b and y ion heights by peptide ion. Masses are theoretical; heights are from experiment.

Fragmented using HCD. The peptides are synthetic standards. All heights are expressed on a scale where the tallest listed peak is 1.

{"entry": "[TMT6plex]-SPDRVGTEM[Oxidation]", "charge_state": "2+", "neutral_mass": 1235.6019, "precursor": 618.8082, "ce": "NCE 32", "peaks": [[166.053, 0.26, "y(1)"], [295.096, 0.06, "y(2)"], [317.202, 0.63, "b(1)"], [343.195, 0.18, "b(4)++"], [392.729, 0.03, "b(5)++"], [396.144, 0.02, "y(3)"], [421.240, 0.04, "b(6)++"], [453.165, 0.03, "y(4)"], [471.764, 0.07, "b(7)++"], [529.282, 0.78, "b(3)"], [536.285, 1.00, "b(8)++"], [552.233, 0.04, "y(5)"], [685.383, 0.04, "b(4)"], [708.334, 0.35, "y(6)"], [920.414, 0.37, "y(8)"], [1071.563, 0.03, "b(8)"]]}

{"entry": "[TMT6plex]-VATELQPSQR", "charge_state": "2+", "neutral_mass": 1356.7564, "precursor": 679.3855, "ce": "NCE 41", "peaks": [[175.119, 0.52, "y(1)"], [303.178, 0.08, "y(2)"], [329.239, 0.51, "b(1)"], [390.210, 0.03, "y(3)"], [400.276, 0.29, "b(2)"], [487.262, 0.40, "y(4)"], [501.323, 0.23, "b(3)"], [615.321, 0.09, "y(5)"], [630.366, 1.00, "b(4)"], [728.405, 0.33, "y(6)"], [743.450, 0.47, "b(5)"], [857.448, 0.09, "y(7)"], [871.509, 0.34, "b(6)"], [958.495, 0.16, "y(8)"], [1029.532, 0.45, "y(9)"], [1055.593, 0.02, "b(8)"]]}

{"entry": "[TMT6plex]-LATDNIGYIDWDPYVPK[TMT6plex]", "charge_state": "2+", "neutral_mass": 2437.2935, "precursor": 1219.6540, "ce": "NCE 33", "peaks": [[343.254, 0.07, "b(1)"], [376.276, 0.06, "y(1)"], [414.291, 0.07, "b(2)"], [473.328, 1.00, "y(2)"], [515.339, 0.04, "b(3)"], [572.397, 0.08, "y(3)"], [630.366, 0.22, "b(4)"], [735.460, 0.01, "y(4)"], [744.409, 0.12, "b(5)"], [832.513, 0.51, "y(5)"], [857.493, 0.14, "b(6)"], [914.514, 0.09, "b(7)"], [947.540, 0.04, "y(6)"], [1077.578, 0.11, "b(8)"], [1133.619, 0.05, "y(7)"], [1190.662, 0.06, "b(9)"], [1248.646, 0.02, "y(8)"], [1305.689, 0.09, "b(10)"], [1361.730, 0.01, "y(9)"], [1491.768, 0.01, "b(11)"], [1606.795, 0.10, "b(12)"]]}

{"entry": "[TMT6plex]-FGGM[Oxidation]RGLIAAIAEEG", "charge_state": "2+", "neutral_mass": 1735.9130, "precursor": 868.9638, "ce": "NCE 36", "peaks": [[205.082, 0.36, "y(2)"], [334.124, 0.13, "y(3)"], [377.239, 0.38, "b(1)"], [405.162, 0.11, "y(4)"], [434.260, 0.11, "b(2)"], [482.765, 0.09, "b(7)++"], [491.282, 0.09, "b(3)"], [518.246, 0.04, "y(5)"], [539.307, 0.13, "b(8)++"], [574.826, 0.42, "b(9)++"], [610.345, 1.00, "b(10)++"], [666.887, 0.53, "b(11)++"], [702.405, 0.33, "b(12)++"], [766.926, 0.31, "b(13)++"], [794.418, 0.11, "b(5)"], [831.448, 0.07, "b(14)++"], [964.524, 0.04, "b(7)"], [1099.611, 0.07, "y(11)"], [1219.682, 0.09, "b(10)"], [1332.766, 0.04, "b(11)"]]}